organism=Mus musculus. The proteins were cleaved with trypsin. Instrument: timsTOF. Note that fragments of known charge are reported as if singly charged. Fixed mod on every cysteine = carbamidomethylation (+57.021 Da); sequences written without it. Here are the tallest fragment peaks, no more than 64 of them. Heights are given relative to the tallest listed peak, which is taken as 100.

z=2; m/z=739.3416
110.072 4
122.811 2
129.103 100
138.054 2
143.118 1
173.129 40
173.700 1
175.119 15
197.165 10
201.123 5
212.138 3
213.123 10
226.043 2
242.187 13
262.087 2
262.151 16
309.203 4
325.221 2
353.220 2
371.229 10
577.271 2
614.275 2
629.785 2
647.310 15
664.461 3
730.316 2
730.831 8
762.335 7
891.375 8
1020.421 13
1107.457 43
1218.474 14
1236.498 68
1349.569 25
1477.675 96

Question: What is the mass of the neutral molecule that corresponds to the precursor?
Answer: M = (m/z − 1.00728) × 2 = 1476.669 Da.

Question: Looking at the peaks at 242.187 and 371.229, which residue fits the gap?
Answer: That is a gap of 129.042, so it matches glutamate (E) (residue mass 129.043).

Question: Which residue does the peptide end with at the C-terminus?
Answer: R (arginine).

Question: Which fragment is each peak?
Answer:
175.119	y1
647.310	y5
762.335	y6
891.375	y7
1020.421	y8
1107.457	y9
1236.498	y10
1349.569	y11
242.187	b2
371.229	b3
1218.474	y10-H2O
353.220	b3-H2O
730.831	parent-NH3 2+
1477.675	parent

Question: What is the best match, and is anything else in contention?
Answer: KIESEEDTNQER
Reliability: almost certain, 99%
Lower-ranked matches: none found

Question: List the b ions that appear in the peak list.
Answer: b2 and b3.